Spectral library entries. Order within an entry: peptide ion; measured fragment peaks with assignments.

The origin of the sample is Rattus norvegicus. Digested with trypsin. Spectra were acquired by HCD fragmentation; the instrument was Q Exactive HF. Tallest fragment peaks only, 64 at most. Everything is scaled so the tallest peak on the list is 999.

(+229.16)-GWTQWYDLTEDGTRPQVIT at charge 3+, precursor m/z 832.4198
mass=120.066, height=103 = y1;
mass=120.081, height=131;
mass=136.076, height=470 = imm Y;
mass=159.092, height=716 = imm W;
mass=226.118, height=171;
mass=230.170, height=598 = intact tag;
mass=233.150, height=147 = y2;
mass=248.180, height=100;
mass=279.097, height=110;
mass=325.187, height=197 = int PQV;
mass=345.197, height=388;
mass=376.275, height=414;
mass=433.298, height=391;
mass=444.732, height=95;
mass=464.271, height=87;
mass=465.174, height=113;
mass=473.259, height=87;
mass=473.335, height=207;
mass=492.266, height=261;
mass=574.323, height=177 = b3;
mass=592.334, height=102;
mass=611.368, height=100;
mass=620.325, height=667;
mass=643.435, height=879;
mass=644.389, height=98;
mass=702.379, height=999 = b4;
mass=705.412, height=150;
mass=713.433, height=88 = y6;
mass=719.360, height=260;
mass=730.468, height=248;
mass=733.409, height=599;
mass=787.490, height=685;
mass=804.452, height=87;
mass=814.475, height=87 = y7;
mass=824.486, height=92;
mass=824.979, height=478;
mass=860.469, height=94 = a5;
mass=871.507, height=228 = y8;
mass=880.477, height=518;
mass=888.457, height=414 = b5;
mass=934.558, height=634;
mass=937.500, height=236;
mass=956.486, height=109;
mass=969.966, height=261 = b14(2+);
mass=986.531, height=237 = y9;
mass=996.536, height=133;
mass=1024.531, height=546;
mass=1047.641, height=383;
mass=1051.520, height=141 = b6;
mass=1061.469, height=89;
mass=1082.518, height=236 = b16(2+);
mass=1097.559, height=93 = y10-18;
mass=1115.572, height=208 = y10;
mass=1118.063, height=308;
mass=1132.064, height=134 = b17(2+);
mass=1132.556, height=237;
mass=1166.549, height=524 = b7;
mass=1175.701, height=168;
mass=1216.621, height=221 = y11;
mass=1234.665, height=156;
mass=1322.772, height=223;
mass=1437.787, height=130;
mass=1508.845, height=236;
mass=1509.835, height=456
Chance of being right: 99%